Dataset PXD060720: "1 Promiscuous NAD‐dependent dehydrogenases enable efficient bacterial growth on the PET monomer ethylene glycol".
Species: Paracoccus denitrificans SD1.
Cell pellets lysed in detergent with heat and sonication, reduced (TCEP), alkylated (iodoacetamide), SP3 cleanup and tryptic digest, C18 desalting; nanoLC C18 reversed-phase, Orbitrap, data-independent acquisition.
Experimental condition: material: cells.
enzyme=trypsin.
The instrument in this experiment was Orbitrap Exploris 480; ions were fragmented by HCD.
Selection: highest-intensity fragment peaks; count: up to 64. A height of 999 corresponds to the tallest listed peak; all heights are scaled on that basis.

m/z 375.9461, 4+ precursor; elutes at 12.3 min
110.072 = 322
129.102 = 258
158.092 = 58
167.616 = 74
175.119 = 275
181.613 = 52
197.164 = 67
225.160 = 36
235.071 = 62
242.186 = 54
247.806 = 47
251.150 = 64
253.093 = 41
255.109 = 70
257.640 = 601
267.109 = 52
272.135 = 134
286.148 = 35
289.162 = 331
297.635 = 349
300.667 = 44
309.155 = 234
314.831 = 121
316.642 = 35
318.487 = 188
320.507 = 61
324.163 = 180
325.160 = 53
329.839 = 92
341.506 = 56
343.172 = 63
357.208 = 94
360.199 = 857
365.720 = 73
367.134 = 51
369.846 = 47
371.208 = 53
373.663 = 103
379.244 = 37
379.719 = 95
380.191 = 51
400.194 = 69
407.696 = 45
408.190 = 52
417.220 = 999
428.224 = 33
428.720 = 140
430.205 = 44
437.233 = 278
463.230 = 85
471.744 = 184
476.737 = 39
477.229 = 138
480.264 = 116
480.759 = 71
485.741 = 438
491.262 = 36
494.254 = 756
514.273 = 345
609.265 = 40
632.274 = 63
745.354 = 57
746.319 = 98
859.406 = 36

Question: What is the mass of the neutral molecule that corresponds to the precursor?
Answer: A neutral mass of 1499.755 Da follows from (m/z − 1.00728) × 4.

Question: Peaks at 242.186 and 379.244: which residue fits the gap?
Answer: A gap of 137.058 fits histidine (H), residue mass 137.059.

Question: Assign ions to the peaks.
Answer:
* 110.072 = immonium H
* 158.092 = y1-17
* 175.119 = y1
* 181.613 = b3-17^2+
* 225.160 = b2-17
* 242.186 = b2
* 251.150 = internal LH
* 253.093 = internal HD
* 257.640 = y5^2+
* 267.109 = internal HE
* 272.135 = y2-17
* 289.162 = y2
* 329.839 = b8^3+
* 343.172 = y3-17
* 360.199 = y3
* 367.134 = internal HDN
* 371.208 = b6-17^2+
* 379.244 = b3
* 379.719 = b6^2+
* 380.191 = internal LHE
* 400.194 = y4-17
* 417.220 = y4
* 428.224 = b7-18^2+
* 428.720 = b7-17^2+
* 437.233 = b7^2+
* 485.741 = b8-17^2+
* 491.262 = b4-17
* 494.254 = b8^2+
* 514.273 = y5

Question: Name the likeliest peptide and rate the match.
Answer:
* KLHELHDNPGANR [near certain]

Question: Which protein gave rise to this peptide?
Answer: Large ribosomal subunit protein uL15 (rplO, A1B047), residues 2 to 14.

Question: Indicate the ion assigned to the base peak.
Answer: m/z 417.220 is identified as y4, representing the last 4 residues (GANR), charge 1+.